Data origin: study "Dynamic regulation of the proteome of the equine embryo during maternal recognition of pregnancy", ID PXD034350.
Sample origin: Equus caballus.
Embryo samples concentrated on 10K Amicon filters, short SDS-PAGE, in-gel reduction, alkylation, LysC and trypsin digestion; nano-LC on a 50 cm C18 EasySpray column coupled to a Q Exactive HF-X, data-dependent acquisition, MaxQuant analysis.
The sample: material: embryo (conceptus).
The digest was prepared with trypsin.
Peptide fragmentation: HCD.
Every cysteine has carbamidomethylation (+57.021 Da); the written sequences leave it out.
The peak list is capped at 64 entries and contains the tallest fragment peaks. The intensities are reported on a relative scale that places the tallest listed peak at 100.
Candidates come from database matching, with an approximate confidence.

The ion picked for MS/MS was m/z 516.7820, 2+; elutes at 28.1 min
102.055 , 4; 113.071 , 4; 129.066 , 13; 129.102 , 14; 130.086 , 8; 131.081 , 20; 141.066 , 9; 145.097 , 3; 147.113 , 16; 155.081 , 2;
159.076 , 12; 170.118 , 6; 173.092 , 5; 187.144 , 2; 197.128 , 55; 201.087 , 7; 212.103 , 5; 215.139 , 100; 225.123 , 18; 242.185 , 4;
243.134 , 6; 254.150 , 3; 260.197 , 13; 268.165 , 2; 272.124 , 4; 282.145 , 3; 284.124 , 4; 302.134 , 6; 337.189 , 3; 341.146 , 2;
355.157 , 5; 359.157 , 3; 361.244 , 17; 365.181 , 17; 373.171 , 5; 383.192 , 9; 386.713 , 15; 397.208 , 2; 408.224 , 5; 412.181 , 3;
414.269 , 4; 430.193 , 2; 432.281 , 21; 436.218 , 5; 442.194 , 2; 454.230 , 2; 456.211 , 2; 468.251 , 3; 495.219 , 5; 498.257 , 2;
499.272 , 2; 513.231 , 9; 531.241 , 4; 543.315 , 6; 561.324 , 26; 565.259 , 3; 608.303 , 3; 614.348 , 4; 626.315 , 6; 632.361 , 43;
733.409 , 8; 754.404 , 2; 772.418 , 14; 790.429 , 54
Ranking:
- EIGTAEATLK [0.99]
Chemical formula: C44H77N11O17
Precursor error: -0.4 ppm
Matched intensity: 73%
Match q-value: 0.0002
Measured neutral mass: 1031.549 Da
Residues whose order the peaks leave open: E1-I2
Fragment matches: 102.055 -> a1 | 129.102 -> y1-H2O | 130.086 -> y1-NH3 | 131.081 -> internal-GT-CO | 141.066 -> internal-GT-H2O | 145.097 -> internal-TA-CO | 147.113 -> y1 | 155.081 -> internal-TA-H2O | 159.076 -> internal-GT | 173.092 -> internal-TA | 201.087 -> internal-AE | 215.139 -> a2 | 225.123 -> b2-H2O | 242.185 -> y2-H2O | 243.134 -> b2 | 260.197 -> y2 | 272.124 -> internal-AEA | 282.145 -> b3-H2O | 284.124 -> internal-TAE-H2O | 302.134 -> internal-TAE | 359.157 -> internal-GTAE | 361.244 -> y3 | 373.171 -> internal-TAEA | 383.192 -> b4-H2O | 386.713 -> y8-H2O++ | 414.269 -> y4-H2O | 432.281 -> y4 | 454.230 -> b5-H2O | 543.315 -> y5-H2O | 561.324 -> y5 | 614.348 -> y6-H2O | 632.361 -> y6 | 733.409 -> y7 | 772.418 -> y8-H2O | 790.429 -> y8